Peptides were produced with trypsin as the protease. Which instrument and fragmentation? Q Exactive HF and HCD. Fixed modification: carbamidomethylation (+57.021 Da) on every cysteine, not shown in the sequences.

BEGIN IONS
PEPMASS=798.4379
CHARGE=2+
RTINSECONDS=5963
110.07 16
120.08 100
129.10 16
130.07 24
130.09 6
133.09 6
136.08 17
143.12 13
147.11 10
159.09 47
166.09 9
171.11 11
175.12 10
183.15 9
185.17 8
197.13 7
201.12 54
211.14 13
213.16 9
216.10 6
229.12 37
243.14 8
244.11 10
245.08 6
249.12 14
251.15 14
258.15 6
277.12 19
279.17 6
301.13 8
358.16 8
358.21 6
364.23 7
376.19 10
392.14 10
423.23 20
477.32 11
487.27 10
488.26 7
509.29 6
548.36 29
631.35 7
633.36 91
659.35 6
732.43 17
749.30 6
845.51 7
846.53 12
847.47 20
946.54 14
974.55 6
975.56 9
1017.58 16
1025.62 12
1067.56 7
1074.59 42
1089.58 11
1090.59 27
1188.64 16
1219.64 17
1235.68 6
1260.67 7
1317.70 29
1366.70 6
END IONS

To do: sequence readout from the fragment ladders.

From precursor m/z 798.4379 and charge 2+, the neutral mass comes to 1594.861 Da.

b series from the N-terminal end, starting value H+ (1.007):
b2 251.15: +250.14 = maybe H + L/I; order not shown
b3 364.23: +113.08 = L/I
b4 477.32: +113.09 = L/I
b5 548.36: +71.04 = A
b7 732.43: +184.07 = maybe P + S; order not shown
b8 847.47: +115.04 = D
b9 946.54: +99.07 = V
b10 1017.58: +71.04 = A
b11 1074.59: +57.01 = G
b12 1260.67: +186.08 = W
b13 1317.70: +57.03 = G
From the final b ion to the whole peptide (MH+ minus water): 260.16 = maybe F + L/I; order not shown

Putting the steps together: [gap 250.14]LLA[gap 184.07]DVAGWG[gap 260.16]. This is not a full sequence. L stands for leucine or isoleucine, which have the same mass.

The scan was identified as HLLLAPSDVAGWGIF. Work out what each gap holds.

250.14: HL, 250.143 by calculation
184.07: PS, 184.085 by calculation
260.16: IF, 260.152 by calculation
Whole peptide: calculated 1594.851 Da, measured 1594.861.

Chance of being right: 99%
Assignments: 166.09 = y1; 279.17 = y2; 251.15 = b2; 364.23 = b3; 477.32 = b4; 548.36 = b5; 732.43 = b7; 847.47 = b8; 946.54 = b9; 1017.58 = b10; 509.29 = b10^2; 1074.59 = b11; 1260.67 = b12; 1317.70 = b13; 659.35 = b13^2; 301.13 = internal GWG; 110.07 = Imm-H; 120.08 = Imm-F; 159.09 = Imm-W